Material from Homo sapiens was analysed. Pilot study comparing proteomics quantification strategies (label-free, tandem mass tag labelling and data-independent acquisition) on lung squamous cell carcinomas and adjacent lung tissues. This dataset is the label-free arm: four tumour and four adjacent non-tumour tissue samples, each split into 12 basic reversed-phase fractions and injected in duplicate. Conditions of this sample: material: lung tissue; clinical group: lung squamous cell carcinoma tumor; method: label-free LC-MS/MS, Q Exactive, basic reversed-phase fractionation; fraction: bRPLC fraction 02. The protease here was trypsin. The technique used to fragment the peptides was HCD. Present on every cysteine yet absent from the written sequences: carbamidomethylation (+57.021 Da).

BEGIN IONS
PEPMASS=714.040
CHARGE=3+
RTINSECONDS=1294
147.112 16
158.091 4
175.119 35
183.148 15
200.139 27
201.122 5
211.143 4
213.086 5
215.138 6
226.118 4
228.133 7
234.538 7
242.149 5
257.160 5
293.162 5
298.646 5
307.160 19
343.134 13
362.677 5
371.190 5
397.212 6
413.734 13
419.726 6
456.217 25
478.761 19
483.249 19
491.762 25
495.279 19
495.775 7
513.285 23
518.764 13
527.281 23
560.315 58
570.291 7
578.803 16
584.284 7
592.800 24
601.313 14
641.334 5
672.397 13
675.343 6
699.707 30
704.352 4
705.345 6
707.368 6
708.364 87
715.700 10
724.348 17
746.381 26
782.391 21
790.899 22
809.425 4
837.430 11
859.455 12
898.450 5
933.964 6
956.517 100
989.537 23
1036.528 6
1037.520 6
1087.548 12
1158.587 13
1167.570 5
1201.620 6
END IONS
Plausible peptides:
#1 [Carbamyl]-RRQEQIQAMPLADSQAVR (99%)
Modifications: carbamylation on the N-terminus
Elemental formula: C87H150N32O29S
Theoretical neutral mass: 2139.0967 Da
Protein: Plectin (PLEC, Q15149)
Position in protein: 1365-1382
Neutral mass: 2139.098 Da
Explained peaks: 158.091 [y1-NH3+] | 175.119 [y1+] | 183.148 [internal PL-CO] | 211.143 [internal PL] | 242.149 [internal QI] | 257.160 [y2-NH3+] | 298.646 [b4-NH3++] | 307.160 [b4++] | 362.677 [b5-NH3++] | 371.190 [b5++] | 478.761 [y9++] | 483.249 [b7-NH3++] | 491.762 [b7++] | 518.764 [b8-NH3++] | 527.281 [b8++] | 560.315 [y5+] | 584.284 [b9-NH3++] | 592.800 [b9++] | 641.334 [b10++] | 675.343 [y6+] | 708.364 [precursor-NH3+++] | 724.348 [b5-NH3+] | 746.381 [y7+] | 782.391 [b13-NH3++] | 790.899 [b13++] | 837.430 [b6-NH3+] | 859.455 [y8+] | 898.450 [b15++] | 933.964 [b16++] | 956.517 [y9+] | 1036.528 [b8-NH3+] | 1087.548 [y10+] | 1158.587 [y11+] | 1167.570 [b9-NH3+]